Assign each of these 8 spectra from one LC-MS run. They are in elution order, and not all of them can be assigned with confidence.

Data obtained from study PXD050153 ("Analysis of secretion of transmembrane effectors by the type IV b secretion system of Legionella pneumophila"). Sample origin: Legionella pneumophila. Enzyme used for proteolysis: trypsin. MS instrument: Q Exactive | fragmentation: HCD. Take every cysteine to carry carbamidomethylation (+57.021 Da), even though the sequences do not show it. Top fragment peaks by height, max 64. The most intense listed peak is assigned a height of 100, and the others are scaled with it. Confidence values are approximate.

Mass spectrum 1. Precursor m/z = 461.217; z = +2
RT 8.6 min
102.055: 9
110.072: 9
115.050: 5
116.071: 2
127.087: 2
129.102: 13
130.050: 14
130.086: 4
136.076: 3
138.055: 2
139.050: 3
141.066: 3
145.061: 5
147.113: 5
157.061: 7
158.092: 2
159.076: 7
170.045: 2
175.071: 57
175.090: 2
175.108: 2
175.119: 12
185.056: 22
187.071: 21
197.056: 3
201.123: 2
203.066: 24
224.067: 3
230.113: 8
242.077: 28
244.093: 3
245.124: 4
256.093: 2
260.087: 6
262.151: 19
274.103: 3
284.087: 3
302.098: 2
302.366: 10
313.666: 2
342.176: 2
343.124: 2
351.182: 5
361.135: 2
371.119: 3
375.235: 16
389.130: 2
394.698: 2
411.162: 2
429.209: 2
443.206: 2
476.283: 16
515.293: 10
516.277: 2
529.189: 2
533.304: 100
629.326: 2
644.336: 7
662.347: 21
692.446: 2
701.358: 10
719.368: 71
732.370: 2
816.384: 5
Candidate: DSGEGTISR (very strong, 99%)
Modified residues: none; Measured neutral mass: 920.419 Da; Order not fixed by the main ion series: D1-S2
Peak assignments:
102.055: 9 <Imm-E>
110.072: 9 <unassigned>
115.050: 5 <unassigned>
116.071: 2 <unassigned>
127.087: 2 <unassigned>
129.102: 13 <unassigned>
130.050: 14 <unassigned>
130.086: 4 <unassigned>
136.076: 3 <unassigned>
138.055: 2 <unassigned>
139.050: 3 <unassigned>
141.066: 3 <int(GT-H2O)>
145.061: 5 <int(SG)>
147.113: 5 <unassigned>
157.061: 7 <unassigned>
158.092: 2 <y1-NH3+>
159.076: 7 <int(GT)>
170.045: 2 <unassigned>
175.071: 57 <a2+>
175.090: 2 <unassigned>
175.108: 2 <unassigned>
175.119: 12 <y1+>
185.056: 22 <b2-H2O+>
187.071: 21 <int(GE)>
197.056: 3 <unassigned>
201.123: 2 <int(IS)>
203.066: 24 <b2+>
224.067: 3 <unassigned>
230.113: 8 <unassigned>
242.077: 28 <b3-H2O+>
244.093: 3 <int(GEG)>
245.124: 4 <y2-NH3+>
256.093: 2 <int(SGE-H2O)>
260.087: 6 <b3+>
262.151: 19 <y2+>
274.103: 3 <int(SGE)>
284.087: 3 <unassigned>
302.098: 2 <unassigned>
302.366: 10 <unassigned>
313.666: 2 <unassigned>
342.176: 2 <unassigned>
343.124: 2 <unassigned>
351.182: 5 <y7-H2O++>
361.135: 2 <a4+>
371.119: 3 <b4-H2O+>
375.235: 16 <y3+>
389.130: 2 <b4+>
394.698: 2 <y8-H2O++>
411.162: 2 <unassigned>
429.209: 2 <unassigned>
443.206: 2 <unassigned>
476.283: 16 <y4+>
515.293: 10 <y5-H2O+>
516.277: 2 <y5-NH3+>
529.189: 2 <b6-H2O+>
533.304: 100 <y5+>
629.326: 2 <unassigned>
644.336: 7 <y6-H2O+>
662.347: 21 <y6+>
692.446: 2 <unassigned>
701.358: 10 <y7-H2O+>
719.368: 71 <y7+>
732.370: 2 <unassigned>
816.384: 5 <unassigned>

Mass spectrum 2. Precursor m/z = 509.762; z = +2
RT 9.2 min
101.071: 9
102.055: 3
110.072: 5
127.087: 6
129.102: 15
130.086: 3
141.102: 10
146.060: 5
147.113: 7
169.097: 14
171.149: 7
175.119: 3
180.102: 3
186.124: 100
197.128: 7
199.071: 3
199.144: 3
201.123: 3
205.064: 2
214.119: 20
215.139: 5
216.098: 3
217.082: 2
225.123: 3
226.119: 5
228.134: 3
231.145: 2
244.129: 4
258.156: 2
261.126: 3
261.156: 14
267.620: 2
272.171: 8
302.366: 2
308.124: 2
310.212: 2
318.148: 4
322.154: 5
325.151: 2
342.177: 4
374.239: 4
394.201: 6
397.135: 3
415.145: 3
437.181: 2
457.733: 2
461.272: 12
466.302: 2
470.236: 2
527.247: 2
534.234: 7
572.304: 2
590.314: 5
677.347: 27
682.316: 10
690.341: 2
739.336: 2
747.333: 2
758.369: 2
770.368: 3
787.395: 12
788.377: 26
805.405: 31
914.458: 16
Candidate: NVQSESLNK (very strong, 99%)
Modified residues: none; Measured neutral mass: 1017.509 Da; Order not fixed by the main ion series: N1-V2
Peak assignments:
101.071: 9 <Imm-Q>
102.055: 3 <Imm-E>
110.072: 5 <unassigned>
127.087: 6 <unassigned>
129.102: 15 <y1-H2O+>
130.086: 3 <y1-NH3+>
141.102: 10 <unassigned>
146.060: 5 <unassigned>
147.113: 7 <y1+>
169.097: 14 <unassigned>
171.149: 7 <unassigned>
175.119: 3 <unassigned>
180.102: 3 <unassigned>
186.124: 100 <a2+>
197.128: 7 <unassigned>
199.071: 3 <int(SE-H2O)>
199.144: 3 <unassigned>
201.123: 3 <int(SL)>
205.064: 2 <unassigned>
214.119: 20 <b2+>
215.139: 5 <unassigned>
216.098: 3 <int(QS)>
217.082: 2 <int(SE)>
225.123: 3 <unassigned>
226.119: 5 <unassigned>
228.134: 3 <int(VQ)>
231.145: 2 <unassigned>
244.129: 4 <y2-NH3+>
258.156: 2 <unassigned>
261.126: 3 <unassigned>
261.156: 14 <y2+>
267.620: 2 <unassigned>
272.171: 8 <unassigned>
302.366: 2 <unassigned>
308.124: 2 <unassigned>
310.212: 2 <unassigned>
318.148: 4 <unassigned>
322.154: 5 <unassigned>
325.151: 2 <b3-NH3+>
342.177: 4 <b3+>
374.239: 4 <y3+>
394.201: 6 <y7-H2O++>
397.135: 3 <unassigned>
415.145: 3 <unassigned>
437.181: 2 <unassigned>
457.733: 2 <unassigned>
461.272: 12 <y4+>
466.302: 2 <unassigned>
470.236: 2 <unassigned>
527.247: 2 <unassigned>
534.234: 7 <unassigned>
572.304: 2 <y5-H2O+>
590.314: 5 <y5+>
677.347: 27 <y6+>
682.316: 10 <unassigned>
690.341: 2 <unassigned>
739.336: 2 <unassigned>
747.333: 2 <unassigned>
758.369: 2 <b7+>
770.368: 3 <unassigned>
787.395: 12 <y7-H2O+>
788.377: 26 <y7-NH3+>
805.405: 31 <y7+>
914.458: 16 <unassigned>

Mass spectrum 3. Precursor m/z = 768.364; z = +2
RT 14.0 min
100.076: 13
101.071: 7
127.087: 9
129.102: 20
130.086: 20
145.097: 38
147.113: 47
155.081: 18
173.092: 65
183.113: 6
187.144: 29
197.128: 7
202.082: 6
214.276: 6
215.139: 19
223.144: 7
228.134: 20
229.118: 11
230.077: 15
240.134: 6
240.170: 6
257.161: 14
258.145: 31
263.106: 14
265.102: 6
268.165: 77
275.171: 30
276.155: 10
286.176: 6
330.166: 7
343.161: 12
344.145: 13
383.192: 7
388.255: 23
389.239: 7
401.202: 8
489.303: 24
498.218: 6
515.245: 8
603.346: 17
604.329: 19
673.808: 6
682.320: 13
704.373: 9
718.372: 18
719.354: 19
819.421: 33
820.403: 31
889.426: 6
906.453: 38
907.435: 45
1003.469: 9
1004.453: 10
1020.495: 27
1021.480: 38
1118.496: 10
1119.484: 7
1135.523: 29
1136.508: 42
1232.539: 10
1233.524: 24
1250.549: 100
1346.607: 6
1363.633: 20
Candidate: ATLNDNSTDN[Deamidated]TLQK (strong, 85%); ATLNDN[Deamidated]STDNTLQK (very weak, 10%)
Too few site-determining ions to place the modification firmly.
Modified residues: deamidation on N10; Measured neutral mass: 1534.713 Da; Order not fixed by the main ion series: A1-T2
Peak assignments for the first candidate:
100.076: 13 <unassigned>
101.071: 7 <Imm-Q>
127.087: 9 <unassigned>
129.102: 20 <y1-H2O+>
130.086: 20 <y1-NH3+>
145.097: 38 <a2+>
147.113: 47 <y1+>
155.081: 18 <b2-H2O+>
173.092: 65 <b2+>
183.113: 6 <unassigned>
187.144: 29 <int(TL-CO)>
197.128: 7 <int(TL-H2O)>
202.082: 6 <int(NS)>
214.276: 6 <unassigned>
215.139: 19 <int(TL)>
223.144: 7 <unassigned>
228.134: 20 <int(LN)>
229.118: 11 <unassigned>
230.077: 15 <int(ND)>
240.134: 6 <unassigned>
240.170: 6 <unassigned>
257.161: 14 <y2-H2O+>
258.145: 31 <y2-NH3+>
263.106: 14 <unassigned>
265.102: 6 <unassigned>
268.165: 77 <b3-H2O+>
275.171: 30 <y2+>
276.155: 10 <unassigned>
286.176: 6 <b3+>
330.166: 7 <int(N[Deamidated]TL)>
343.161: 12 <int(LND)>
344.145: 13 <unassigned>
383.192: 7 <b4-NH3+>
388.255: 23 <y3+>
389.239: 7 <unassigned>
401.202: 8 <unassigned>
489.303: 24 <y4+>
498.218: 6 <b5-NH3+>
515.245: 8 <b5+>
603.346: 17 <unassigned>
604.329: 19 <y5+>
673.808: 6 <y12-NH3++>
682.320: 13 <y12++>
704.373: 9 <unassigned>
718.372: 18 <unassigned>
719.354: 19 <y6+>
819.421: 33 <unassigned>
820.403: 31 <y7+>
889.426: 6 <y8-H2O+>
906.453: 38 <unassigned>
907.435: 45 <y8+>
1003.469: 9 <y9-H2O+>
1004.453: 10 <y9-NH3+>
1020.495: 27 <unassigned>
1021.480: 38 <y9+>
1118.496: 10 <y10-H2O+>
1119.484: 7 <y10-NH3+>
1135.523: 29 <unassigned>
1136.508: 42 <y10+>
1232.539: 10 <y11-H2O+>
1233.524: 24 <y11-NH3+>
1250.549: 100 <y11+>
1346.607: 6 <y12-NH3+>
1363.633: 20 <y12+>

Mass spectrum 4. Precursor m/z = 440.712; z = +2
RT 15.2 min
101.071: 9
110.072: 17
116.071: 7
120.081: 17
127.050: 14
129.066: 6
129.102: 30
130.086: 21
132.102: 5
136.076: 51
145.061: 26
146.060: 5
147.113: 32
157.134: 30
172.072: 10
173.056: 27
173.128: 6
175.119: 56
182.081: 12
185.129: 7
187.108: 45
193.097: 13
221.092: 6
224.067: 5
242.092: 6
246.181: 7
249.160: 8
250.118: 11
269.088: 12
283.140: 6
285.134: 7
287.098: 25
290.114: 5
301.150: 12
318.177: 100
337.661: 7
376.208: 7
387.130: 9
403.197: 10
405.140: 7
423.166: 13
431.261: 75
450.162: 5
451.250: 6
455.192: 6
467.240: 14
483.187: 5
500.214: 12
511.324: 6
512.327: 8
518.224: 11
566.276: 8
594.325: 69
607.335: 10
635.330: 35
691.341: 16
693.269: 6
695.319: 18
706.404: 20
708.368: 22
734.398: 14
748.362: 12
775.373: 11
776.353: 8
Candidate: DGNYIE[Methyl]R (strong, 90%)
Modified residues: methylation on E6; Protein: Small ribosomal subunit protein bS16 (rpsP, Q5ZYH3); Position in protein: 29-35; Measured neutral mass: 879.409 Da; Order not fixed by the main ion series: D1-G2
Peak assignments:
101.071: 9 <unassigned>
110.072: 17 <unassigned>
116.071: 7 <unassigned>
120.081: 17 <unassigned>
127.050: 14 <unassigned>
129.066: 6 <unassigned>
129.102: 30 <unassigned>
130.086: 21 <unassigned>
132.102: 5 <unassigned>
136.076: 51 <Imm-Y>
145.061: 26 <a2+>
146.060: 5 <unassigned>
147.113: 32 <unassigned>
157.134: 30 <unassigned>
172.072: 10 <int(GN)>
173.056: 27 <b2+>
173.128: 6 <unassigned>
175.119: 56 <y1+>
182.081: 12 <unassigned>
185.129: 7 <unassigned>
187.108: 45 <unassigned>
193.097: 13 <unassigned>
221.092: 6 <unassigned>
224.067: 5 <unassigned>
242.092: 6 <unassigned>
246.181: 7 <unassigned>
249.160: 8 <unassigned>
250.118: 11 <unassigned>
269.088: 12 <b3-H2O+>
283.140: 6 <unassigned>
285.134: 7 <unassigned>
287.098: 25 <b3+>
290.114: 5 <unassigned>
301.150: 12 <y2-NH3+>
318.177: 100 <y2+>
337.661: 7 <unassigned>
376.208: 7 <unassigned>
387.130: 9 <unassigned>
403.197: 10 <unassigned>
405.140: 7 <unassigned>
423.166: 13 <unassigned>
431.261: 75 <y3+>
450.162: 5 <b4+>
451.250: 6 <unassigned>
455.192: 6 <unassigned>
467.240: 14 <unassigned>
483.187: 5 <unassigned>
500.214: 12 <unassigned>
511.324: 6 <unassigned>
512.327: 8 <unassigned>
518.224: 11 <unassigned>
566.276: 8 <unassigned>
594.325: 69 <y4+>
607.335: 10 <unassigned>
635.330: 35 <unassigned>
691.341: 16 <y5-NH3+>
693.269: 6 <unassigned>
695.319: 18 <unassigned>
706.404: 20 <unassigned>
708.368: 22 <y5+>
734.398: 14 <unassigned>
748.362: 12 <y6-NH3+>
775.373: 11 <unassigned>
776.353: 8 <unassigned>

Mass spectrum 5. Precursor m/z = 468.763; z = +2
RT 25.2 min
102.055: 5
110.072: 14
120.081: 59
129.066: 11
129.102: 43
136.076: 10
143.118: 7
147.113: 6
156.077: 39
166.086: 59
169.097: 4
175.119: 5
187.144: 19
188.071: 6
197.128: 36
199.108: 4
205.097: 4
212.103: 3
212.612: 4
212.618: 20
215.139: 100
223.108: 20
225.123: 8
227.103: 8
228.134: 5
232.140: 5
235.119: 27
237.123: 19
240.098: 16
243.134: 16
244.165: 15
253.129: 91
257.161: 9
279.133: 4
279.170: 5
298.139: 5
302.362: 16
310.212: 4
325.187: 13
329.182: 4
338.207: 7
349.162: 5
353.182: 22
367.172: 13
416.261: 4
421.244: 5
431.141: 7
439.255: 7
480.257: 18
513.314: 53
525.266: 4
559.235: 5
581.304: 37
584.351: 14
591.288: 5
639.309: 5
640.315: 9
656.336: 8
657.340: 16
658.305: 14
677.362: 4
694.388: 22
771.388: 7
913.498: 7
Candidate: EILTLNPH (very strong, 99%)
Modified residues: none; Measured neutral mass: 935.511 Da; Order not fixed by the main ion series: E1-I2
Peak assignments:
102.055: 5 <a1+>
110.072: 14 <Imm-H>
120.081: 59 <unassigned>
129.066: 11 <unassigned>
129.102: 43 <unassigned>
136.076: 10 <unassigned>
143.118: 7 <unassigned>
147.113: 6 <unassigned>
156.077: 39 <y1+>
166.086: 59 <unassigned>
169.097: 4 <unassigned>
175.119: 5 <unassigned>
187.144: 19 <unassigned>
188.071: 6 <unassigned>
197.128: 36 <unassigned>
199.108: 4 <unassigned>
205.097: 4 <unassigned>
212.103: 3 <unassigned>
212.612: 4 <unassigned>
212.618: 20 <unassigned>
215.139: 100 <a2+>
223.108: 20 <unassigned>
225.123: 8 <b2-H2O+>
227.103: 8 <unassigned>
228.134: 5 <unassigned>
232.140: 5 <unassigned>
235.119: 27 <y2-H2O+>
237.123: 19 <unassigned>
240.098: 16 <unassigned>
243.134: 16 <b2+>
244.165: 15 <unassigned>
253.129: 91 <y2+>
257.161: 9 <unassigned>
279.133: 4 <unassigned>
279.170: 5 <unassigned>
298.139: 5 <unassigned>
302.362: 16 <unassigned>
310.212: 4 <unassigned>
325.187: 13 <int(LNP)>
329.182: 4 <int(TLN)>
338.207: 7 <b3-H2O+>
349.162: 5 <y3-H2O+>
353.182: 22 <unassigned>
367.172: 13 <y3+>
416.261: 4 <unassigned>
421.244: 5 <unassigned>
431.141: 7 <unassigned>
439.255: 7 <b4-H2O+>
480.257: 18 <y4+>
513.314: 53 <unassigned>
525.266: 4 <unassigned>
559.235: 5 <unassigned>
581.304: 37 <y5+>
584.351: 14 <unassigned>
591.288: 5 <unassigned>
639.309: 5 <unassigned>
640.315: 9 <unassigned>
656.336: 8 <unassigned>
657.340: 16 <unassigned>
658.305: 14 <unassigned>
677.362: 4 <y6-NH3+>
694.388: 22 <y6+>
771.388: 7 <unassigned>
913.498: 7 <unassigned>

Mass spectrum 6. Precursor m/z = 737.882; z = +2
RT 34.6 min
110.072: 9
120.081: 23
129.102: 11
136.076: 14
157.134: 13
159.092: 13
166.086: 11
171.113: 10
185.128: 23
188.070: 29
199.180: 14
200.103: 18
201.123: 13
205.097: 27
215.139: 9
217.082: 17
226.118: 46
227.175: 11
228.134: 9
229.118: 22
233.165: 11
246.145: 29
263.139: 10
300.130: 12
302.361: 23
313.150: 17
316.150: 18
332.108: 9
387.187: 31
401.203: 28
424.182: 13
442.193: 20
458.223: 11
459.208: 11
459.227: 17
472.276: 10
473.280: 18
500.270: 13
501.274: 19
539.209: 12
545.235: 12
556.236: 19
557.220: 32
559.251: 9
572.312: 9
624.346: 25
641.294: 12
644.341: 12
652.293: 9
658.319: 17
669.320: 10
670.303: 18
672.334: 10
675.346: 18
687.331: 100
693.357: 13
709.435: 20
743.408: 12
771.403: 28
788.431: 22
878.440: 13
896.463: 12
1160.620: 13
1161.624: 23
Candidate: LLGNQYVPQSENL (moderate, 80%)
Measured neutral mass: 1473.749 Da
Peak assignments:
110.072: 9 <unassigned>
120.081: 23 <unassigned>
129.102: 11 <unassigned>
136.076: 14 <Imm-Y>
157.134: 13 <unassigned>
159.092: 13 <unassigned>
166.086: 11 <unassigned>
171.113: 10 <unassigned>
185.128: 23 <unassigned>
188.070: 29 <unassigned>
199.180: 14 <a2+>
200.103: 18 <unassigned>
201.123: 13 <unassigned>
205.097: 27 <unassigned>
215.139: 9 <unassigned>
217.082: 17 <unassigned>
226.118: 46 <unassigned>
227.175: 11 <b2+>
228.134: 9 <y2-H2O+>
229.118: 22 <y2-NH3+>
233.165: 11 <unassigned>
246.145: 29 <y2+>
263.139: 10 <unassigned>
300.130: 12 <int(GNQ)>
302.361: 23 <unassigned>
313.150: 17 <int(PQS)>
316.150: 18 <unassigned>
332.108: 9 <unassigned>
387.187: 31 <unassigned>
401.203: 28 <unassigned>
424.182: 13 <unassigned>
442.193: 20 <int(PQSE)>
458.223: 11 <unassigned>
459.208: 11 <unassigned>
459.227: 17 <unassigned>
472.276: 10 <unassigned>
473.280: 18 <unassigned>
500.270: 13 <unassigned>
501.274: 19 <unassigned>
539.209: 12 <unassigned>
545.235: 12 <unassigned>
556.236: 19 <int(PQSEN)>
557.220: 32 <unassigned>
559.251: 9 <unassigned>
572.312: 9 <unassigned>
624.346: 25 <unassigned>
641.294: 12 <unassigned>
644.341: 12 <unassigned>
652.293: 9 <unassigned>
658.319: 17 <unassigned>
669.320: 10 <y6-H2O+>
670.303: 18 <y6-NH3+>
672.334: 10 <b6-NH3+>
675.346: 18 <unassigned>
687.331: 100 <y6+>
693.357: 13 <unassigned>
709.435: 20 <unassigned>
743.408: 12 <unassigned>
771.403: 28 <b7-NH3+>
788.431: 22 <b7+>
878.440: 13 <unassigned>
896.463: 12 <unassigned>
1160.620: 13 <unassigned>
1161.624: 23 <unassigned>

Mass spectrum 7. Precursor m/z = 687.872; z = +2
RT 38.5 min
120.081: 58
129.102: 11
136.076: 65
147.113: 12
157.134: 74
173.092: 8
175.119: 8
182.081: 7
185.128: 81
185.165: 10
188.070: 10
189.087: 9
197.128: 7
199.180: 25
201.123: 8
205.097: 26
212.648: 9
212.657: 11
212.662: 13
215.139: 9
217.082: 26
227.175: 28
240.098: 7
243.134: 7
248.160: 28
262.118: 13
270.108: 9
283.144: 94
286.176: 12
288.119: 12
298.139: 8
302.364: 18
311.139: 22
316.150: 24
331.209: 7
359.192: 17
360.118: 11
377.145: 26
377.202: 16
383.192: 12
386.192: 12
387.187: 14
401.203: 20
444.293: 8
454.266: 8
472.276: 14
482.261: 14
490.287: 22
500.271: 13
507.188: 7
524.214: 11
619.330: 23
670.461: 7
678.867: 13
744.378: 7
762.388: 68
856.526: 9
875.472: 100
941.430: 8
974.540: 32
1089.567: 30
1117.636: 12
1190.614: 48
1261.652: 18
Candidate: LATDVIE[Methyl]ELETK (strong, 85%)
Modified residues: methylation on E7; Protein: Adenosine monophosphate-protein hydrolase SidD (sidD, Q5ZSQ2); Position in protein: 461-472; Measured neutral mass: 1373.729 Da; Order not fixed by the main ion series: none
Peak assignments:
120.081: 58 <unassigned>
129.102: 11 <y1-H2O+>
136.076: 65 <unassigned>
147.113: 12 <y1+>
157.134: 74 <a2+>
173.092: 8 <int(AT)>
175.119: 8 <unassigned>
182.081: 7 <unassigned>
185.128: 81 <b2+>
185.165: 10 <unassigned>
188.070: 10 <unassigned>
189.087: 9 <int(TD-CO)>
197.128: 7 <unassigned>
199.180: 25 <unassigned>
201.123: 8 <unassigned>
205.097: 26 <unassigned>
212.648: 9 <unassigned>
212.657: 11 <unassigned>
212.662: 13 <unassigned>
215.139: 9 <int(EL-CO)>
217.082: 26 <int(TD)>
227.175: 28 <unassigned>
240.098: 7 <unassigned>
243.134: 7 <int(EL)>
248.160: 28 <y2+>
262.118: 13 <unassigned>
270.108: 9 <int(ATD-H2O)>
283.144: 94 <unassigned>
286.176: 12 <b3+>
288.119: 12 <int(ATD)>
298.139: 8 <int(TDV-H2O)>
302.364: 18 <unassigned>
311.139: 22 <unassigned>
316.150: 24 <int(TDV)>
331.209: 7 <unassigned>
359.192: 17 <y3-H2O+>
360.118: 11 <unassigned>
377.145: 26 <unassigned>
377.202: 16 <y3+>
383.192: 12 <b4-H2O+>
386.192: 12 <int(IE[Methyl]E)>
387.187: 14 <int(ATDV)>
401.203: 20 <b4+>
444.293: 8 <unassigned>
454.266: 8 <unassigned>
472.276: 14 <y4-H2O+>
482.261: 14 <b5-H2O+>
490.287: 22 <y4+>
500.271: 13 <b5+>
507.188: 7 <unassigned>
524.214: 11 <unassigned>
619.330: 23 <y5+>
670.461: 7 <unassigned>
678.867: 13 <precursor-H2O++>
744.378: 7 <y6-H2O+>
762.388: 68 <y6+>
856.526: 9 <unassigned>
875.472: 100 <y7+>
941.430: 8 <unassigned>
974.540: 32 <y8+>
1089.567: 30 <y9+>
1117.636: 12 <unassigned>
1190.614: 48 <y10+>
1261.652: 18 <y11+>

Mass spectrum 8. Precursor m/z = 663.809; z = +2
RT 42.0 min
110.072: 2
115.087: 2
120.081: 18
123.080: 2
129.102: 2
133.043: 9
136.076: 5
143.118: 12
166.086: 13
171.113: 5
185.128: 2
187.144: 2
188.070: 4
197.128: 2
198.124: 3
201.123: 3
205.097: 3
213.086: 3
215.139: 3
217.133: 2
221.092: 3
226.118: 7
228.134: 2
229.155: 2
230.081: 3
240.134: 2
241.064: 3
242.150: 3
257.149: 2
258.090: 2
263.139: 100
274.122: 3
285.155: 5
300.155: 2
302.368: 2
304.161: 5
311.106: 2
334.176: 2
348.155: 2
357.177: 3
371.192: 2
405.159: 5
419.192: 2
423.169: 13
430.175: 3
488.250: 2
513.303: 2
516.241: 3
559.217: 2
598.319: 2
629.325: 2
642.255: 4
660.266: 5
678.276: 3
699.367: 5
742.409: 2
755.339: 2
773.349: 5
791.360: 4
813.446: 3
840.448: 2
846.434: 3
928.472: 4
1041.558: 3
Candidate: ITESCSIICPF (very strong, 99%)
Modified residues: only the fixed ones; Measured neutral mass: 1325.603 Da; Order not fixed by the main ion series: I1-T2, E3-S6
Peak assignments:
110.072: 2 <unassigned>
115.087: 2 <unassigned>
120.081: 18 <Imm-F>
123.080: 2 <unassigned>
129.102: 2 <unassigned>
133.043: 9 <Imm-C(cam)>
136.076: 5 <unassigned>
143.118: 12 <unassigned>
166.086: 13 <y1+>
171.113: 5 <unassigned>
185.128: 2 <unassigned>
187.144: 2 <a2+>
188.070: 4 <unassigned>
197.128: 2 <b2-H2O+>
198.124: 3 <unassigned>
201.123: 3 <int(SI)>
205.097: 3 <unassigned>
213.086: 3 <unassigned>
215.139: 3 <b2+>
217.133: 2 <unassigned>
221.092: 3 <unassigned>
226.118: 7 <unassigned>
228.134: 2 <unassigned>
229.155: 2 <unassigned>
230.081: 3 <unassigned>
240.134: 2 <unassigned>
241.064: 3 <unassigned>
242.150: 3 <unassigned>
257.149: 2 <unassigned>
258.090: 2 <int(CP)>
263.139: 100 <y2+>
274.122: 3 <int(IC)>
285.155: 5 <unassigned>
300.155: 2 <unassigned>
302.368: 2 <unassigned>
304.161: 5 <unassigned>
311.106: 2 <unassigned>
334.176: 2 <unassigned>
348.155: 2 <unassigned>
357.177: 3 <unassigned>
371.192: 2 <unassigned>
405.159: 5 <y3-H2O+>
419.192: 2 <unassigned>
423.169: 13 <y3+>
430.175: 3 <unassigned>
488.250: 2 <unassigned>
513.303: 2 <unassigned>
516.241: 3 <unassigned>
559.217: 2 <unassigned>
598.319: 2 <unassigned>
629.325: 2 <unassigned>
642.255: 4 <unassigned>
660.266: 5 <b6-H2O+>
678.276: 3 <b6+>
699.367: 5 <unassigned>
742.409: 2 <unassigned>
755.339: 2 <unassigned>
773.349: 5 <b7-H2O+>
791.360: 4 <b7+>
813.446: 3 <unassigned>
840.448: 2 <unassigned>
846.434: 3 <unassigned>
928.472: 4 <unassigned>
1041.558: 3 <unassigned>